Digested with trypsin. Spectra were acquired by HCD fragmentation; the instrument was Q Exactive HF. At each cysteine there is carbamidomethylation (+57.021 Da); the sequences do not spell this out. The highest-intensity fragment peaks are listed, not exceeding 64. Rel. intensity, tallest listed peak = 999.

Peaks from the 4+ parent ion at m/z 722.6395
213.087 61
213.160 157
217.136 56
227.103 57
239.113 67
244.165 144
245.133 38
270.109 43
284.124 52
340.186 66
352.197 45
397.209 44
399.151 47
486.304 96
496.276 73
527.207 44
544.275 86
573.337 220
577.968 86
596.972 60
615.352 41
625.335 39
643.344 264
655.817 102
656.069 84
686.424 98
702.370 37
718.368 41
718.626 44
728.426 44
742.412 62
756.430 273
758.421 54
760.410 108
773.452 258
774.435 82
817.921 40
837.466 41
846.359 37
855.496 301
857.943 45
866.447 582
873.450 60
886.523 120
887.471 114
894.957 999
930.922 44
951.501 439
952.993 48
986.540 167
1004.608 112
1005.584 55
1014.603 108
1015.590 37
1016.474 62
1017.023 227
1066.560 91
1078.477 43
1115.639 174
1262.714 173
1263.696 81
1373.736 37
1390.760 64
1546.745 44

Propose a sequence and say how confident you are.
- VIFGPELVMLGPDEQFTQLSLSGGKPK	99%

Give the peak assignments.
213.087 is internal PD, 213.160 is b2+, 217.136 is internal ML-CO, 227.103 is internal PE, 244.165 is y2+, 245.133 is internal ML, 270.109 is internal GPD, 284.124 is internal GPE, 340.186 is internal PEL, 397.209 is internal GPEL, 399.151 is internal GPDE, 486.304 is y5+, 573.337 is y6+, 577.968 is y16+++, 596.972 is y17+++, 615.352 is a6+, 625.335 is b6-H2O+, 643.344 is b6+, 686.424 is y7+, 756.430 is b7+, 760.410 is y14++, 773.452 is y8+, 817.921 is y15++, 855.496 is b8+, 857.943 is y16-NH3++, 866.447 is y16++, 886.523 is y9+, 894.957 is y17++, 951.501 is y18++, 986.540 is b9+, 1014.603 is y10+, 1017.023 is y19++, 1066.560 is y20++, 1115.639 is y11+, 1262.714 is y12+, 1373.736 is y13-NH3+, 1390.760 is y13+